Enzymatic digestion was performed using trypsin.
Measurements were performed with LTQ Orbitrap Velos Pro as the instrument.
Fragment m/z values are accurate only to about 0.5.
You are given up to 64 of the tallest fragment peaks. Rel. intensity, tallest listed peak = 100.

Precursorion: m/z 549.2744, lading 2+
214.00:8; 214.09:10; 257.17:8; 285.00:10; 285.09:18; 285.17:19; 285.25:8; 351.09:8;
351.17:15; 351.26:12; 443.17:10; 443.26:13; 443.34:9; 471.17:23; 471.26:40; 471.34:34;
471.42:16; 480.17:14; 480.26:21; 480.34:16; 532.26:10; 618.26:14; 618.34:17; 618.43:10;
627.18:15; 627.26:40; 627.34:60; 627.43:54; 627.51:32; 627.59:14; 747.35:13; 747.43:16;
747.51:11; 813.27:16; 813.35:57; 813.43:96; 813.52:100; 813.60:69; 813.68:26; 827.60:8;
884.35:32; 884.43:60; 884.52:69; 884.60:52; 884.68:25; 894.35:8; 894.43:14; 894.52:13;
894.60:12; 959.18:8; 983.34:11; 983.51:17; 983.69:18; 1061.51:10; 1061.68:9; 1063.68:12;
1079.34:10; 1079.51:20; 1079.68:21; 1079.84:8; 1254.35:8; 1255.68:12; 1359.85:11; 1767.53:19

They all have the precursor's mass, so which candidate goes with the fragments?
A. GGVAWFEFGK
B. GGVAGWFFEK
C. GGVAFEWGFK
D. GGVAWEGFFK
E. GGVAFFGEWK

Result: A, GGVAWFEFGK.

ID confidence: 99%
Peak annotations: 214.09 b3; 257.17 a4; 285.17 b4; 351.17 y3; 471.26 b5; 480.26 y4; 618.34 b6; 627.34 y5; 747.43 b7; 813.52 y6; 884.52 y7; 894.43 b8; 983.69 y8